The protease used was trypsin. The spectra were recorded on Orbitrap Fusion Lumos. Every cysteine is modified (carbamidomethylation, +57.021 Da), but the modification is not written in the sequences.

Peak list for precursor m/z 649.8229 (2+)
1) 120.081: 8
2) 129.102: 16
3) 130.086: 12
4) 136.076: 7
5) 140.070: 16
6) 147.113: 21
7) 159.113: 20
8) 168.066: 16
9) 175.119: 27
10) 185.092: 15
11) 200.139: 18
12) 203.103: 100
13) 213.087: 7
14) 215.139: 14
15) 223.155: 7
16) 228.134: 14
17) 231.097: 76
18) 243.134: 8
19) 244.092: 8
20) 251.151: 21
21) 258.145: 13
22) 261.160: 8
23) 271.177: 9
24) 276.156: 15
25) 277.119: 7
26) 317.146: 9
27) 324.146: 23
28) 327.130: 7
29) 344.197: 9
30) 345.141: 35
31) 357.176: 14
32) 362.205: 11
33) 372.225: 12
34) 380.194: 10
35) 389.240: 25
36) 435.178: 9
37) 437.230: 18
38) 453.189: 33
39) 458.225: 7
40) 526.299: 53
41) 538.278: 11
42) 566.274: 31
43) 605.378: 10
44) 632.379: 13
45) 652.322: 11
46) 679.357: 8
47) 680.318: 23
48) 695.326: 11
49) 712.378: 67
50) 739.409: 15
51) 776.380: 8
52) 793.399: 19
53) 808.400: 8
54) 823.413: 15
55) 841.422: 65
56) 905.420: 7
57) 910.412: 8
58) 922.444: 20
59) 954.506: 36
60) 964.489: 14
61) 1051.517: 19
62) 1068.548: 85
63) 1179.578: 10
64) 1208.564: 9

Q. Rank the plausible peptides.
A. TENLEWHLEK
Confidence: 99%

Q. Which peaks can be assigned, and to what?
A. 129.10 y1-H2O; 130.09 y1-NH3; 147.11 y1; 200.14 internal-NL-CO; 203.10 a2; 213.09 b2-H2O; 215.14 internal-LE-CO; 223.16 internal-HL-CO; 228.13 internal-NL; 231.10 b2; 243.13 internal-LE; 244.09 internal-EN; 251.15 internal-HL; 258.15 y2-H2O; 276.16 y2; 317.15 a3; 324.15 internal-WH; 327.13 b3-H2O; 345.14 b3; 357.18 internal-ENL; 380.19 internal-HLE; 389.24 y3; 435.18 internal-EWH-H2O; 437.23 internal-WHL; 453.19 internal-EWH; 458.23 b4; 526.30 y4; 566.27 internal-LEWH; 712.38 y5; 823.41 y6-H2O; 841.42 y6; 910.41 b7; 954.51 y7; 1051.52 y8-NH3; 1068.55 y8; 1179.58 y9-H2O

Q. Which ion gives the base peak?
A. The peak at m/z 203.103 is the ion a2, which here means the first 2 residues (TE), charge 1+, minus CO.